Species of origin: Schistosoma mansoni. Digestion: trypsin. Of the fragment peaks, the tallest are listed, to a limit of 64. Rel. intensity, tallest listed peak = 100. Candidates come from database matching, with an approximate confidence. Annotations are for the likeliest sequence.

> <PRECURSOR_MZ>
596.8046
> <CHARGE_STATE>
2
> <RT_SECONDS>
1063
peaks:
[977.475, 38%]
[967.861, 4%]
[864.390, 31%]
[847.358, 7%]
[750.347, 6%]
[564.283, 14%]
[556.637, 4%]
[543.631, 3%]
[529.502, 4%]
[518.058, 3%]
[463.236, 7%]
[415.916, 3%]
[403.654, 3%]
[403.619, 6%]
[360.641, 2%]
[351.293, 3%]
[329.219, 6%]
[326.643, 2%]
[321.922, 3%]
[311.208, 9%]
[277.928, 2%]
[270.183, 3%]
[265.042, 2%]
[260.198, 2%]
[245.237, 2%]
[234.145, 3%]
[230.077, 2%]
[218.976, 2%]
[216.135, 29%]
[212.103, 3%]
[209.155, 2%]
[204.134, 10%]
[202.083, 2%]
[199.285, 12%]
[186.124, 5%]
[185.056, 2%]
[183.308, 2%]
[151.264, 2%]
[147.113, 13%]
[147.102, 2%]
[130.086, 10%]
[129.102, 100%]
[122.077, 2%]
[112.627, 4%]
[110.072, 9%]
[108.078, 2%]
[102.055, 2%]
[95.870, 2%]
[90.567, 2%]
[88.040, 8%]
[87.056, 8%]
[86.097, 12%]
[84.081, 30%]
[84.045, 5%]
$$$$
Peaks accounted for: 147.113 = y1 | 204.134 = y2 | 463.236 = y4 | 564.283 = y5 | 750.347 = y7 | 864.390 = y8 | 977.475 = y9 | 216.135 = b2 | 329.219 = b3 | 129.102 = y1-H2O | 130.086 = y1-NH3 | 186.124 = y2-H2O | 847.358 = y8-NH3 | 311.208 = b3-H2O | 84.045 = Imm-E-H2O | 84.081 = Imm-K-NH3 | 86.097 = Imm-L/I | 87.056 = Imm-N | 102.055 = Imm-E
Ranked matches: {"SKINGETC[Carbamidomethyl]VGK": "99%"}
PTMs: carbamidomethylation on C8; Formula: C48H85N15O18S; Bonds covered: 7 of 10; Precursor neutral mass: 1191.595 Da; Stretches of unproven order: S1-K2, G5-E6, C8-V9